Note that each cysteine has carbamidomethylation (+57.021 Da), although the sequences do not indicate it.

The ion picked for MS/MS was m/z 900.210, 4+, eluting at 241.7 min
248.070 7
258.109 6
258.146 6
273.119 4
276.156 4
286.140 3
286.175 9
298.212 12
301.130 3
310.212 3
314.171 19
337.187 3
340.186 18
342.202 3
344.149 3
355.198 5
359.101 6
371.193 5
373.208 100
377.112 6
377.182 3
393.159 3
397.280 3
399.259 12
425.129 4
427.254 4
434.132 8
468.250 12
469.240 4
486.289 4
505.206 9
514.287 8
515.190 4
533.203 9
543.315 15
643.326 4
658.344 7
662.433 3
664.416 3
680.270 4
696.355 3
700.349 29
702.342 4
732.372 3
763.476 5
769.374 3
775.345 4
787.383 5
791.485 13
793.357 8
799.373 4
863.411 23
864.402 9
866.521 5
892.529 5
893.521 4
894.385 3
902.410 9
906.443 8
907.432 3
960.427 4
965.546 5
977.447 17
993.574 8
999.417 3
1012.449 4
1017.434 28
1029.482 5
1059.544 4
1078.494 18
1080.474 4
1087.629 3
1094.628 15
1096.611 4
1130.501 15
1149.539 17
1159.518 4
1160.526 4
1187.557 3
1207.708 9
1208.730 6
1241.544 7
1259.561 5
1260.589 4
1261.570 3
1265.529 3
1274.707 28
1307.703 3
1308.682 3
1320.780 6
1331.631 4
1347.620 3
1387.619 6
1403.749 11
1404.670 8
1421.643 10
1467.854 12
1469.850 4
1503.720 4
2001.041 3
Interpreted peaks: 276.156 [y2], 373.208 [y3], 486.289 [y4], 543.315 [y5], 658.344 [y6], 787.383 [y7], 902.410 [y8], 1017.434 [y9], 1387.619 [y12], 799.373 [y14^2], 248.070 [b2], 377.112 [b3], 434.132 [b4], 533.203 [b5], 680.270 [b6], 793.357 [b7], 906.443 [b8], 258.146 [y2-H2O], 355.198 [y3-H2O], 769.374 [y7-H2O], 999.417 [y9-H2O], 1241.544 [y11-NH3], 359.101 [b3-H2O], 515.190 [b5-H2O], 775.345 [b7-H2O], 505.206 [a5], 286.140 [int(EGV)], 310.212 [int(PVI)], 340.186 [int(EPL)], 342.202 [int(IVE)], 371.193 [int(LEQ)], 662.433 [int(PRPVIV)], 696.355 [int(PLEQLD)]
Putative IDs:
1. CSEGVFLLTTTPRPVIVEPLEQLDDEDGLPEK picked at isotope +1 (probable, 90%)
Modifications: only the fixed ones
Monoisotopic mass: 3595.7967 Da
Backbone bonds with an ion: 17 of 31
Order taken from the database: C1-S2, T9-E18, P19-L20, E21-L23, E31-K32

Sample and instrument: Sample origin: Homo sapiens. Experimental condition: material: eutopic endometrial stromal cells; method: SILAC spike-in standard, Q Exactive LC-MS/MS. Protease for the digest: trypsin. Fragmented by HCD.